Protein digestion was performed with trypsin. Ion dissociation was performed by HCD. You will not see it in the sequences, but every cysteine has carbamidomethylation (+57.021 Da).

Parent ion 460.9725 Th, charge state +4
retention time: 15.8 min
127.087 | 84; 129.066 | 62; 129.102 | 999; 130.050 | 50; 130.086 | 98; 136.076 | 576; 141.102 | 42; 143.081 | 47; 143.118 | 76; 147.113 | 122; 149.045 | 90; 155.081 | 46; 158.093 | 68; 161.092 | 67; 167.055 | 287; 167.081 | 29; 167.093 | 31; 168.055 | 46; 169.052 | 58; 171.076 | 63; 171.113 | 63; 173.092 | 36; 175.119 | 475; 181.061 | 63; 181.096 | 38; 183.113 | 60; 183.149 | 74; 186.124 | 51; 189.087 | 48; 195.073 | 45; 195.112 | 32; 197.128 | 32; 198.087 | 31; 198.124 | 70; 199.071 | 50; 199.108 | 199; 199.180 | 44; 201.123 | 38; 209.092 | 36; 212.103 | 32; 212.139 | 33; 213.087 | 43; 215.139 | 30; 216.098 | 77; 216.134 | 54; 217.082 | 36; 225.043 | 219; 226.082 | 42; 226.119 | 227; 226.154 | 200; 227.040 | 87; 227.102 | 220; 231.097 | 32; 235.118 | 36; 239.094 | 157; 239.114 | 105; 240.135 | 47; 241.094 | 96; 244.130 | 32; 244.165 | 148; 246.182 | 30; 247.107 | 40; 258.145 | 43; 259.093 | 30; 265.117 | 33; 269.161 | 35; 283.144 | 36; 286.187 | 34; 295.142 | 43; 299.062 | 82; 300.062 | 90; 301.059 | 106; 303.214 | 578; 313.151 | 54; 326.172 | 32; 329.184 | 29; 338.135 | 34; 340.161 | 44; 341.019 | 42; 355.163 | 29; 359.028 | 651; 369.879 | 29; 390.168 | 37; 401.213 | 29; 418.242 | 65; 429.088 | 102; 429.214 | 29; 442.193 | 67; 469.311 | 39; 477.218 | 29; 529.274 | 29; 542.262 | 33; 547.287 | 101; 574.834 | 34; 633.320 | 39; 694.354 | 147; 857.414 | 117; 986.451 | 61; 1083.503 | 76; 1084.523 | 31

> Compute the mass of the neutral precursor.
1839.861 Da, which is the difference m/z − 1.00728 multiplied by 4.

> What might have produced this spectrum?
  TSKPQSEPEYFEDKR (prob. 0.99)

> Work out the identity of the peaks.
Imm-Y	136.076
y1-NH3	158.093
a2	161.092
b2-H2O	171.076
y1	175.119
b2	189.087
b4-NH3²⁺	199.108
y2-NH3	286.187
internal-PQS-H2O	295.142
y2	303.214
internal-PQS	313.151
internal-PEY	390.168
y3-NH3	401.213
y3	418.242
y6²⁺	429.214
internal-PQSE	442.193
y4-H2O	529.274
y8²⁺	542.262
y4	547.287
y5	694.354
y6	857.414
y7	986.451
y8	1083.503

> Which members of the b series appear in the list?
b2.